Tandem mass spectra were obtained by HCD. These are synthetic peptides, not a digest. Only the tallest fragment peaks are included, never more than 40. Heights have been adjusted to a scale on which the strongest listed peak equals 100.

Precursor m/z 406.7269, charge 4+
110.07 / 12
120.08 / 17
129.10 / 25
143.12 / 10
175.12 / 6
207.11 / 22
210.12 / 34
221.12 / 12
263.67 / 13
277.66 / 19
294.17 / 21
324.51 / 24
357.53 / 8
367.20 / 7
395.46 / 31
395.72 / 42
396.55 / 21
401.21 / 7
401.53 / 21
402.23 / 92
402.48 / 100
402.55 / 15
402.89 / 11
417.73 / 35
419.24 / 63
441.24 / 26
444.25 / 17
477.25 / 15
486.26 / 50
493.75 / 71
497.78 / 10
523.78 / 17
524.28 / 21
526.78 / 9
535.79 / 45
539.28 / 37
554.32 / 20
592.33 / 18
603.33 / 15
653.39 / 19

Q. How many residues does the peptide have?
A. Residue count: 13.

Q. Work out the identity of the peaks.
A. imm(H) 110.07, imm(F) 120.08, y1+ 175.12, y3++ 210.12, b3++ 221.12, b4++ 277.66, b2+ 294.17, y8+++ 324.51, y9+++ 357.53, y6++ 367.20, p-H2O++++ 402.23, p-NH3++++ 402.48, y7++ 417.73, y3+ 419.24, b3+ 441.24, y11+++ 444.25, y8-H2O++ 477.25, y8++ 486.26, y9-H2O++ 526.78, y9++ 535.79, b9++ 539.28, b4+ 554.32, y10++ 592.33, b10++ 603.33, b5+ 653.39

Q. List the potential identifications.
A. RHFLVHTGEKPFR (very strong)

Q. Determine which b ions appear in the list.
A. b2, b3, b4, b5, b9 and b10.

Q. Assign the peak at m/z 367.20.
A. Peak at m/z 367.20, assigned y6++: the last 6 residues (GEKPFR), charge 2+.

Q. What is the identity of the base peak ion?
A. Identity of m/z 402.48: p-NH3++++ - the whole peptide after loss of ammonia.